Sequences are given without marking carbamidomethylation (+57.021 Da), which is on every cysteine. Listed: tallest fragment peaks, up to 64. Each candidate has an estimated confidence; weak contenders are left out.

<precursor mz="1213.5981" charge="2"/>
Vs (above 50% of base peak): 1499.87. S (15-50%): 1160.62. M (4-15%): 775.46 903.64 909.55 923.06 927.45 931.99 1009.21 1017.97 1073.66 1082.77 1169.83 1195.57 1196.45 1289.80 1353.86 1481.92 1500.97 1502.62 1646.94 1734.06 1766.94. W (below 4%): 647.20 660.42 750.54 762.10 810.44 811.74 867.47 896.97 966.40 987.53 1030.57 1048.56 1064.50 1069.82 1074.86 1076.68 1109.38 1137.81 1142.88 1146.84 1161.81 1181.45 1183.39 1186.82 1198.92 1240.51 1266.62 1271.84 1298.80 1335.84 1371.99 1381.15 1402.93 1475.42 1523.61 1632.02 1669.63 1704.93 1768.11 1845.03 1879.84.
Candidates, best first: {"YVEGDESFPIESGIKDITDAIK": 0.99}
PTMs: none; Intensity explained: 63%; Bond coverage: 12 of 21; Taxon: Staphylococcus aureus; Precursor neutral mass: 2425.182 Da
Peak labels:
| m/z | ion |
|---|---|
| 660.42 | y6 |
| 750.54 | y14 2+ |
| 775.46 | y7 |
| 903.64 | y8 |
| 909.55 | b8-H2O |
| 927.45 | b8 |
| 1073.66 | y10 |
| 1082.77 | y20 2+ |
| 1160.62 | y11 |
| 1161.81 | y11 iso1 |
| 1266.62 | b11 |
| 1271.84 | y12-H2O |
| 1289.80 | y12 |
| 1402.93 | y13 |
| 1481.92 | y14-H2O |
| 1499.87 | y14 |
| 1500.97 | y14 iso1 |
| 1646.94 | y15 |
| 1734.06 | y16 |
| 1766.94 | b16 |
| 1768.11 | b16 iso1 |
| 1845.03 | y17-H2O |
| 1879.84 | b17 |

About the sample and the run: The material is from Staphylococcus aureus subsp. aureus str. Newman. Sample details: strain: Newman; material: cells; medium: chemically defined medium without methionine; treatment: methionine addition after methionine deprivation; dose: 10 mM methionine; time: 60 min after methionine addition; method: Orbitrap Elite, label-free. Digestion of the proteins employed trypsin. The fragments were produced by CID. Low-resolution MS/MS; allow 0.5 m/z on fragment masses.